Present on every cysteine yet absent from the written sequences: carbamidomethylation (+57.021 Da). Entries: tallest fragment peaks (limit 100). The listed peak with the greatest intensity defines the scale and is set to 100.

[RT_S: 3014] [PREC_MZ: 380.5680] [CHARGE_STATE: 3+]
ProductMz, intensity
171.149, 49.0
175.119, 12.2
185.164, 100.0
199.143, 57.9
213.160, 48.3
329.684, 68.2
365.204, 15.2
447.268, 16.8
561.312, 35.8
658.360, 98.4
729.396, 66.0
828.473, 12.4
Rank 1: VLVVAPNSGKR
Conf.: 0.99
Chemical formula: C50H90N16O14
Theoretical neutral mass: 1138.6822 Da
Error: -0.1 ppm
Intensity explained: 100%
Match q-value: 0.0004
Stretches of unproven order: V1-L2, S8-K10
Interpreted peaks:
171.15  internal-VV-28
175.12  y1
185.16  a2
199.14  internal-VV
213.16  b2
329.68  y6^2
365.20  y7^2
447.27  y4
561.31  y5
658.36  y6
729.40  y7
828.47  y8

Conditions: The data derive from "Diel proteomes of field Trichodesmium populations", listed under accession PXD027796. Conditions of this sample: organism: Trichodesmium; material: colonies of mixed morphology; setting: open ocean surface, subtropical Atlantic; extract: SDS protein extract, tryptic digest. Enzymatic digestion was performed using trypsin. The instrument used was Q Exactive HF.